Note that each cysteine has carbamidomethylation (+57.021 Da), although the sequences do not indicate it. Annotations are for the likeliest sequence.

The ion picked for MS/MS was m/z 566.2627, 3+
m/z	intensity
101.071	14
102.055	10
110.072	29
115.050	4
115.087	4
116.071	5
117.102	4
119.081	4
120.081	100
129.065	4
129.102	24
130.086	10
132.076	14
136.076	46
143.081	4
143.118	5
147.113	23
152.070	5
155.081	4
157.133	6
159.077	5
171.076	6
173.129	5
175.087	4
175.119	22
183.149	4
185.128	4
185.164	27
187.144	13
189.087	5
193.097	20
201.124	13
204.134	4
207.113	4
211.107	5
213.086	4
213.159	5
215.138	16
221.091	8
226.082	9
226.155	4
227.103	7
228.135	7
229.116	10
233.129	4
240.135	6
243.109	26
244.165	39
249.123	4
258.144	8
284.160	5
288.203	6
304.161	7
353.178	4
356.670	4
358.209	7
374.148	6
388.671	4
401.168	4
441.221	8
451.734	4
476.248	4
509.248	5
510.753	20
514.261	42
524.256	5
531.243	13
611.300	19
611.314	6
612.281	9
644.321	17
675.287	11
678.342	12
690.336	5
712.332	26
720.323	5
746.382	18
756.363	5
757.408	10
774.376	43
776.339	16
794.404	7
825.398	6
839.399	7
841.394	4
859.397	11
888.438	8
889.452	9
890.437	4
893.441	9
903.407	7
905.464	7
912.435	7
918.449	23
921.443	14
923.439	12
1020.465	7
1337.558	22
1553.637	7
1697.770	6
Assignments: 175.119 = y1; 304.161 = y2; 441.221 = y3; 675.287 = y5; 776.339 = y6; 388.671 = y6++; 514.261 = b4; 611.314 = b5; 774.376 = b6; 921.443 = b7; 524.256 = y4-CH4SO; 712.332 = y6-CH4SO; 356.670 = y6-CH4SO++; 249.123 = b4-NH3++; 756.363 = b6-H2O; 746.382 = a6; 102.055 = E immonium; 110.072 = H immonium; 120.081 = F immonium; 136.076 = Y immonium
Plausible peptides: {"DRLEPYFTSM[Oxidation]HER": 0.98}
Formula: C73H109N21O24S
Calculated monoisotopic mass: 1695.7675 Da
Error: -0.7 ppm
Bonds covered: 8 of 12
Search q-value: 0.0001
From protein: Apolipoprotein Ea (apoea, Q503V2)
Species: Danio rerio
Order taken from the database: D1-E4, S9-M10

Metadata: The specimen is from Danio rerio. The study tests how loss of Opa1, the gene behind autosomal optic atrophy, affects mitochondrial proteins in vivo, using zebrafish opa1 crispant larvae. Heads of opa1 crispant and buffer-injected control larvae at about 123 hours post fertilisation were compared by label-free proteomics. Experimental condition: material: larval heads. Digestion was done with trypsin. Data were collected on Q Exactive. Fragment peaks have been charge-reduced to 1+ wherever their charge could be determined.